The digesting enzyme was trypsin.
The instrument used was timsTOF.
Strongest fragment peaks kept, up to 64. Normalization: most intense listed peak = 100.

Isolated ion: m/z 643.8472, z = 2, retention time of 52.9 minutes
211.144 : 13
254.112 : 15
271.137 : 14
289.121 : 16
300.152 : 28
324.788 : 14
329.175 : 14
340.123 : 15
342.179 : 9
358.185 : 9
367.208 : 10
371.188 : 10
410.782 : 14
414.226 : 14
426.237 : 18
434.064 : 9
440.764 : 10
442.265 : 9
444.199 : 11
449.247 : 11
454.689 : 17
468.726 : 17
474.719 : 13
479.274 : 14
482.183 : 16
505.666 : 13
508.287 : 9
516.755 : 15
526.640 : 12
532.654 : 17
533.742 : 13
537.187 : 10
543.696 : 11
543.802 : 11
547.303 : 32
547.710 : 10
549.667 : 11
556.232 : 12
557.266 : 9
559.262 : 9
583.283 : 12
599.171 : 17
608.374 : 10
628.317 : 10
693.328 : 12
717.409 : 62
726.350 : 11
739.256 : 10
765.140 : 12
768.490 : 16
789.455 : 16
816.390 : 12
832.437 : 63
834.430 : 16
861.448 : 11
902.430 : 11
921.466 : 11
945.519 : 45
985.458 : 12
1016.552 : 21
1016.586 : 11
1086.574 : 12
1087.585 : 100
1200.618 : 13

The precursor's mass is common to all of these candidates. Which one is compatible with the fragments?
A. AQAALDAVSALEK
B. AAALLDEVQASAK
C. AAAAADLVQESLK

A, AQAALDAVSALEK.

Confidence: almost certain
Ion assignments:
mz,ion
547.303,y5
717.409,y7
832.437,y8
945.519,y9
1016.552,y10
1087.585,y11
271.137,b3
342.179,b4
442.265,y4-H2O
254.112,b3-NH3
300.152,int ALD
371.188,int AALD